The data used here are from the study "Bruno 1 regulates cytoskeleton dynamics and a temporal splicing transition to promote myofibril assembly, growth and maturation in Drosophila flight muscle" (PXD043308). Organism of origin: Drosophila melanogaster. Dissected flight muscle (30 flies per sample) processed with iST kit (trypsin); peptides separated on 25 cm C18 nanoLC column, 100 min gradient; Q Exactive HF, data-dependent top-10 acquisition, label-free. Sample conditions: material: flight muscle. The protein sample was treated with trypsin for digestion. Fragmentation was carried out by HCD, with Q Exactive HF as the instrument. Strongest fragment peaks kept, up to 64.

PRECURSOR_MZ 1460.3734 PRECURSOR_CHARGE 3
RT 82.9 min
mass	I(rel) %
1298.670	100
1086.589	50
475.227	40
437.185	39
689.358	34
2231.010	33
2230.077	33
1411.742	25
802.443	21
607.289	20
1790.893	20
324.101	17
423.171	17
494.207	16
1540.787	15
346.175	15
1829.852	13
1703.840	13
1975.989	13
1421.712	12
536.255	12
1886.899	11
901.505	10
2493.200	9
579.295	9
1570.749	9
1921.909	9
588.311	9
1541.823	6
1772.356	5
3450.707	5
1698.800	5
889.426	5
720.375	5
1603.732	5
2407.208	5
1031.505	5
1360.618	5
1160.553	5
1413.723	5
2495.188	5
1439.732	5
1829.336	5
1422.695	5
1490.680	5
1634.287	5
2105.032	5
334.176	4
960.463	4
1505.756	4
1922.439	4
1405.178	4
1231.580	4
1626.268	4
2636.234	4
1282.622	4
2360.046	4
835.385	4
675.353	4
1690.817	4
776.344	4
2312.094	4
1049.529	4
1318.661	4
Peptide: LC[Carbamidomethyl]YVALDFEQEMATAASSSSLEK[Carbamidomethyl]SYELPDGQVITIGNER
Confidence: highly likely, 85%
Competing matches: none of these (less likely, 15%)
PTMs: carbamidomethylation on C2 and carbamidomethylation on K23 | Elemental formula: C188H296N48O68S2 | Mass error: +8.3 ppm | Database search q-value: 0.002
Ions assigned: int. C[Carbamidomethyl]Y (324.101) | int. YVA (334.176) | int. C[Carbamidomethyl]YV (423.171) | b3 (437.185) | y4 (475.227) | int. C[Carbamidomethyl]YVA (494.207) | b4 (536.255) | a5 (579.295) | y5 (588.311) | b5 (607.289) | y6 (689.358) | b6 (720.375) | y7 (802.443) | b7 (835.385) | y8 (901.505) | y10 (1086.589) | y12 (1298.670) | y26++ (1405.178) | y13 (1411.742) | y14 (1540.787) | y29++ (1570.749) | y30-NH3++ (1626.268) | y31-NH3++ (1690.817) | y15 (1703.840) | y16 (1790.893) | y34++ (1886.899) | y35++ (1922.439) | y17 (1975.989) | y18 (2105.032)